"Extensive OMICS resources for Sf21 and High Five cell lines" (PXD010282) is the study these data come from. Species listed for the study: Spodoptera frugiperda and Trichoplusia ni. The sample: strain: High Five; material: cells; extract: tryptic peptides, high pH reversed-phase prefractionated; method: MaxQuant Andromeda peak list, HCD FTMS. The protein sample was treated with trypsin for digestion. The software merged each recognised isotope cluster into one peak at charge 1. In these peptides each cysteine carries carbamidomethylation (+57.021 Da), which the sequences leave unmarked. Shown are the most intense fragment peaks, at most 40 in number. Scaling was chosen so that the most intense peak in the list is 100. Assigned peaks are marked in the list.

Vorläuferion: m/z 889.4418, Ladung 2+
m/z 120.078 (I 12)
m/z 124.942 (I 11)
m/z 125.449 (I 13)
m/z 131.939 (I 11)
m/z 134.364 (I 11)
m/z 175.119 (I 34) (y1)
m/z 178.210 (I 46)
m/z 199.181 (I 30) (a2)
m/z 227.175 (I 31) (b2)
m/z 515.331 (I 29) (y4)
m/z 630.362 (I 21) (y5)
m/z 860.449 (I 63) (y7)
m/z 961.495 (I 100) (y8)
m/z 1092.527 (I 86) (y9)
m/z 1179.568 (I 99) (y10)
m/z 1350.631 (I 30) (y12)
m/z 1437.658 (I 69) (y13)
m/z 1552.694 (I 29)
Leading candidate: ILNSGNSMTTEDIVQR
Est. probability: 99%
Bond coverage: 10 of 15 | Organism: Trichoplusia ni | Precursor neutral mass: 1776.869 Da